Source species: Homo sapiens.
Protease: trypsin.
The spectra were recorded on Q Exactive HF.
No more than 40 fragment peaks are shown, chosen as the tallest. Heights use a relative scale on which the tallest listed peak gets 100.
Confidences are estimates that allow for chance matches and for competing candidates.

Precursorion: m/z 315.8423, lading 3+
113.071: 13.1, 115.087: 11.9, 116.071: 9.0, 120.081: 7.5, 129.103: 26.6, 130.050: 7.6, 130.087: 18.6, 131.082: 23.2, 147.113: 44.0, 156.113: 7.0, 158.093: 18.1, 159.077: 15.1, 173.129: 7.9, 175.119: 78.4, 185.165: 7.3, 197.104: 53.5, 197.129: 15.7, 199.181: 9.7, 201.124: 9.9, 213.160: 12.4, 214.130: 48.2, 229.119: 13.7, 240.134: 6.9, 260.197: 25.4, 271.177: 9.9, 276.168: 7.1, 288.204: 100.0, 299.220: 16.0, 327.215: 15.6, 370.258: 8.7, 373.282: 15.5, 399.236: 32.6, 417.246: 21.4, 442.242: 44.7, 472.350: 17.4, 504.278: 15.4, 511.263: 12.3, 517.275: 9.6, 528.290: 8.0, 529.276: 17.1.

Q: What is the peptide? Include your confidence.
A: GRLDSELR
Estimated probability: 99%

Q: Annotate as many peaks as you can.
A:
* 158.093 = y1-17
* 175.119 = y1
* 197.104 = b2-17
* 201.124 = int LD-28
* 214.130 = b2
* 229.119 = int LD
* 271.177 = y2-17
* 288.204 = y2
* 299.220 = a3
* 327.215 = b3
* 399.236 = y3-18
* 417.246 = y3
* 442.242 = b4
* 504.278 = y4
* 511.263 = b5-18
* 529.276 = b5

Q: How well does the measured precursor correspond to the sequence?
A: The m/z should be 315.8419 in theory, so the error is +1.2 ppm.

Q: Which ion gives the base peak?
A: m/z: 288.204 | Ion: y2 | Description: the last 2 residues (LR), charge 1+

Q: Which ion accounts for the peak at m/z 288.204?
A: m/z 288.204 is y2: the last 2 residues (LR), charge 1+.